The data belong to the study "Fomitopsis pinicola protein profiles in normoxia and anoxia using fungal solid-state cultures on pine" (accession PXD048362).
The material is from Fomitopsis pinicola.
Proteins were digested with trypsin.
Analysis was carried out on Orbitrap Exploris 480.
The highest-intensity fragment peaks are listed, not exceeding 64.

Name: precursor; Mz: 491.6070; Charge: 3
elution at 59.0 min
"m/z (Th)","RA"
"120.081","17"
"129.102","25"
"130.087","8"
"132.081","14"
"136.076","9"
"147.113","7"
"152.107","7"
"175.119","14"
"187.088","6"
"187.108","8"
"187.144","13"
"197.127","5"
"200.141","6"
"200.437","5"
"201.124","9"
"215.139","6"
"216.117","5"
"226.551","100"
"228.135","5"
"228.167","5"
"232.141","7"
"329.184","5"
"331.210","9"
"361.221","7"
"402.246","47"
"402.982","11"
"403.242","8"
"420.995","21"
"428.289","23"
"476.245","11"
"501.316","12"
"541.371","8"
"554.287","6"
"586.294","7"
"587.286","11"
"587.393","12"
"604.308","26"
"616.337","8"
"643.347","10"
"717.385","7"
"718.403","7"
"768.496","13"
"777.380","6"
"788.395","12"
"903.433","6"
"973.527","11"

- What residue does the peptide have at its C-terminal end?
  R, arginine.

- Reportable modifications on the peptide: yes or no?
  None to report.

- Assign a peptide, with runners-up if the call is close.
  AKDITNLLQDVSR (near certain, 99%)

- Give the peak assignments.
  175.119  y1
200.141  b2
361.221  y3
476.245  y4
586.294  y5-H2O
587.286  y5-NH3
604.308  y5
643.347  b6
717.385  y6
Further peaks fit a co-eluting peptide: VKFVIVGDDVAVGR, charge 3, m/z 491.95; its peaks: y2 232.141, y3 331.210, y4 402.246, y5 501.316, b5 587.393, y8 788.395